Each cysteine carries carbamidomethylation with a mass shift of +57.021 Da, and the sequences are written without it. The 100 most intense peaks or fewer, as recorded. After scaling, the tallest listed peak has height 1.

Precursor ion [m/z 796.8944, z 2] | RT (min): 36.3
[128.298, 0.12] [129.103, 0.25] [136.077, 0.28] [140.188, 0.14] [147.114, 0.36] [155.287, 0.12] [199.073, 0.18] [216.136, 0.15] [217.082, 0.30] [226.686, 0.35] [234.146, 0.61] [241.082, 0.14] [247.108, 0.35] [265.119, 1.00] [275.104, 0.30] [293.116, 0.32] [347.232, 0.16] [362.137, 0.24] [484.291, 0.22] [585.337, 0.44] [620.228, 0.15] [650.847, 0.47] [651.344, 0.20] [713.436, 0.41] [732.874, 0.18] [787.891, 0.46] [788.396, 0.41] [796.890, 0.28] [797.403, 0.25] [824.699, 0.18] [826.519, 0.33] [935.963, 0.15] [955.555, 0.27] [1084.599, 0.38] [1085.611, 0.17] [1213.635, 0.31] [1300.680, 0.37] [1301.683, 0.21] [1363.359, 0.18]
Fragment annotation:
m/z 129.103: y1-H2O
m/z 136.077: imm Y
m/z 147.114: y1
m/z 199.073: int SE-H2O
m/z 216.136: y2-H2O
m/z 217.082: int SE
m/z 234.146: y2
m/z 265.119: a2
m/z 275.104: b2-H2O
m/z 293.116: b2
m/z 347.232: y3
m/z 362.137: b3-H2O
m/z 484.291: y4
m/z 585.337: y5
m/z 620.228: b5-H2O
m/z 650.847: y11²⁺
m/z 651.344: y11²⁺ iso1
m/z 713.436: y6
m/z 787.891: prec-H2O²⁺
m/z 788.396: prec-H2O²⁺ iso1
m/z 826.519: y7
m/z 955.555: y8
m/z 1084.599: y9
m/z 1085.611: y9 iso1
m/z 1213.635: y10
m/z 1300.680: y11
m/z 1301.683: y11 iso1
Leading candidate: EYSEEELKTHISK
Confidence: firm
Lower-ranked matches: n/a
Error: +0.8 ppm
Bond coverage: 11 of 12
Observed mass: 1591.774 Da
Termini: one end was not made by the enzyme
Residues the ladder does not order: E1-Y2

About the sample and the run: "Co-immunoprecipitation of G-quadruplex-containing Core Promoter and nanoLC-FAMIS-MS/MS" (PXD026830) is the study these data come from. Organism(s): Homo sapiens. Recorded for this sample: strain: HEK293T; material: nuclear extract; extract: pull-down with biotinylated G4-containing core promoter DNA; treatment: vehicle (DMSO). Proteins were subjected to digestion with trypsin. Instrument: Orbitrap Exploris 480, HCD.